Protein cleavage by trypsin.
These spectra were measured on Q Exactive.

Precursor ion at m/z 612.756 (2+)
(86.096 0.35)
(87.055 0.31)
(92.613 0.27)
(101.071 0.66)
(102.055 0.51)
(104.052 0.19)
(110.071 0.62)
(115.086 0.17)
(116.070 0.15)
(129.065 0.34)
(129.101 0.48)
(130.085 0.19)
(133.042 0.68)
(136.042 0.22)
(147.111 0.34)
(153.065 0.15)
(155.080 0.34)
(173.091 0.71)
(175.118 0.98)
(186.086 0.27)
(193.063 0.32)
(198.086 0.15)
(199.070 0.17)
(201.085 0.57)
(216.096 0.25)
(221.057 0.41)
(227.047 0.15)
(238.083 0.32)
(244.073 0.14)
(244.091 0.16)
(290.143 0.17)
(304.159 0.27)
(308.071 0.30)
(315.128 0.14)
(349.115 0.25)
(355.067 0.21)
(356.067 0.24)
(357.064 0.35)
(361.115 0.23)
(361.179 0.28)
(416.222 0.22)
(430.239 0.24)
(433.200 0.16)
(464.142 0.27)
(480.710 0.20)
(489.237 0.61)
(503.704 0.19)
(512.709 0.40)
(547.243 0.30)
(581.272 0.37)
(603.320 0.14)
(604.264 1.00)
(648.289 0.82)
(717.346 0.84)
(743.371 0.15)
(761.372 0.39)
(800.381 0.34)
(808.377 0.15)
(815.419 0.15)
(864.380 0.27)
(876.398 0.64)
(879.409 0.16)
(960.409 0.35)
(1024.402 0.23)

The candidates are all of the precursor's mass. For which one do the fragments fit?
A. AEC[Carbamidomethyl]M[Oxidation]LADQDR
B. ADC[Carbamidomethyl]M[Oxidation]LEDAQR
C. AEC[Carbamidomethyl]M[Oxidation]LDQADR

Which one? C, AEC[Carbamidomethyl]M[Oxidation]LDQADR. Matched fragment ions of the b and y series: 9 for A, 2 for B and 11 for C.

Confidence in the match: 0.99
Matched peaks: 175.12 y1; 290.14 y2; 361.18 y3; 489.24 y4; 604.26 y5; 717.35 y6; 864.38 y7; 1024.40 y8; 512.71 y8++; 201.09 b2; 361.12 b3; 800.38 y7-CH4SO; 960.41 y8-CH4SO; 480.71 y8-CH4SO++; 503.70 y8-H2O++; 173.09 a2; 315.13 int. DQA; 86.10 L/I immonium; 101.07 Q immonium; 102.06 E immonium; 104.05 M immonium; 133.04 C(cam) immonium